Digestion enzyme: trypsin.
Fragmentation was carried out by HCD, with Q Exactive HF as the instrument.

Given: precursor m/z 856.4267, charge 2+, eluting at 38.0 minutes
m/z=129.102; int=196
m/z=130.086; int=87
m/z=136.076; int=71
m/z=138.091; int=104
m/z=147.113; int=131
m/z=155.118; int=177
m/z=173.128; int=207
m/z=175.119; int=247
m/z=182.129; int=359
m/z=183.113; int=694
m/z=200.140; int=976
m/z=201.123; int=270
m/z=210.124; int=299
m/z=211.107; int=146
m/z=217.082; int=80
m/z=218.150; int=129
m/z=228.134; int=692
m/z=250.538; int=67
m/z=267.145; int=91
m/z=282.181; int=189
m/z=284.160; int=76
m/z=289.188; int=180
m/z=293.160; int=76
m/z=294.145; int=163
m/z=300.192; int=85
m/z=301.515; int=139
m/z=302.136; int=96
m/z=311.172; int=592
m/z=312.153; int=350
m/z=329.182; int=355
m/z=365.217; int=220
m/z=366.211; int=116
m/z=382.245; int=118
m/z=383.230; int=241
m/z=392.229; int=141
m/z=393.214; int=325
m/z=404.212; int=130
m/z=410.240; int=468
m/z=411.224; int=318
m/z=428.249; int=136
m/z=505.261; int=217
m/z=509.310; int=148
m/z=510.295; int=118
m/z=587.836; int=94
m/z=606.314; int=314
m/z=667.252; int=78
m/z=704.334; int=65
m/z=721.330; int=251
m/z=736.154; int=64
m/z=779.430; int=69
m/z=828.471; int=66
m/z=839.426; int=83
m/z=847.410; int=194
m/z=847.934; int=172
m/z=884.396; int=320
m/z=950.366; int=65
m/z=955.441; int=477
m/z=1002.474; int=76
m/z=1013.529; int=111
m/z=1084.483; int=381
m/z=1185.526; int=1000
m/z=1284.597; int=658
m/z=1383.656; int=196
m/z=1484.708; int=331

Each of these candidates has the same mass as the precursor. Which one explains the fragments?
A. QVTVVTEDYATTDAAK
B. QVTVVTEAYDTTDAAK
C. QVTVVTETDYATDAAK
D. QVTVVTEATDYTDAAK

Candidate B, QVTVVTEAYDTTDAAK. Count of matched b and y ions: 15 for A, 17 for B, 14 for C and 15 for D.

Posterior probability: 99%
Ion assignments:
y1-H2O+: 129.102
y1-NH3+: 130.086
immonium Y: 136.076
y1+: 147.113
a2+: 200.140
y2-NH3+: 201.123
b2-H2O+: 210.124
b2-NH3+: 211.107
internal DT: 217.082
y2+: 218.150
b2+: 228.134
internal VTV-H2O: 282.181
y3+: 289.188
internal VTV: 300.192
internal TEA: 302.136
b3-H2O+: 311.172
b3-NH3+: 312.153
b3+: 329.182
y4+: 404.212
b4-H2O+: 410.240
b4-NH3+: 411.224
b4+: 428.249
y5+: 505.261
b5-H2O+: 509.310
b5-NH3+: 510.295
y6+: 606.314
y7+: 721.330
p-H2O++: 847.410
y8+: 884.396
y9+: 955.441
y10+: 1084.483
y11+: 1185.526
y12+: 1284.597
y13+: 1383.656
y14+: 1484.708